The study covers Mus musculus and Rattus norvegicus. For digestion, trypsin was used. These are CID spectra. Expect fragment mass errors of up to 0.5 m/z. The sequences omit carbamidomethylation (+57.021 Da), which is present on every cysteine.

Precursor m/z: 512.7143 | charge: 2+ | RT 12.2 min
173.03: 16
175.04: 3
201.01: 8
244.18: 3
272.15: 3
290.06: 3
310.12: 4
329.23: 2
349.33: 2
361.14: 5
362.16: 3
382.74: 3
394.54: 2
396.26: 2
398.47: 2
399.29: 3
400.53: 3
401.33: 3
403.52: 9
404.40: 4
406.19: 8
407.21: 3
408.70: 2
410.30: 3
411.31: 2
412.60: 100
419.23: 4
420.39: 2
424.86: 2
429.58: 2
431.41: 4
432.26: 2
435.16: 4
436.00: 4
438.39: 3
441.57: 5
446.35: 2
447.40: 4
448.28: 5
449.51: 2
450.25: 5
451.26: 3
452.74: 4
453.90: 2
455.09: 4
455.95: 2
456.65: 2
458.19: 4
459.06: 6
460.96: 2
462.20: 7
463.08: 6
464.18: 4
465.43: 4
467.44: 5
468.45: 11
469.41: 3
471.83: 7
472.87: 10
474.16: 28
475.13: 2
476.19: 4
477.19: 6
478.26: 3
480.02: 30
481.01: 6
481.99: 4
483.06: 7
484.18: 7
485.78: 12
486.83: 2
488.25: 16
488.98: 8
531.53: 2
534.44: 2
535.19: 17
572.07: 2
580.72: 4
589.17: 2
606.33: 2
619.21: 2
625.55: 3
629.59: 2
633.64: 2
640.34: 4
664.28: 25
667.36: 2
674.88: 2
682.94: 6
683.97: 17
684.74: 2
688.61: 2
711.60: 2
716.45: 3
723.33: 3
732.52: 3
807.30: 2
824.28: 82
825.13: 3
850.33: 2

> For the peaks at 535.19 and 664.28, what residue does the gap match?
Observed difference: 129.09. Matching residue: glutamate (E). Residue mass: 129.04.

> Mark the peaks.
412.60 → y6^2
824.28 → y6
664.28 → y5
535.19 → y4
173.03 → a2
406.19 → y3
201.01 → b2
361.14 → b3
825.13 → y6 M+1
407.21 → y3 M+1
175.04 → y1
619.21 → b5
850.33 → b7

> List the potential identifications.
TVCEECAR
Match confidence: very strong

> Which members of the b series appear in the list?
b2, b3, b5 and b7.

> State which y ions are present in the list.
y1, y3, y4, y5 and y6.

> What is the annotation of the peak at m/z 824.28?
m/z 824.28 is due to y6, that is, the last 6 residues (CEECAR), charge 1+.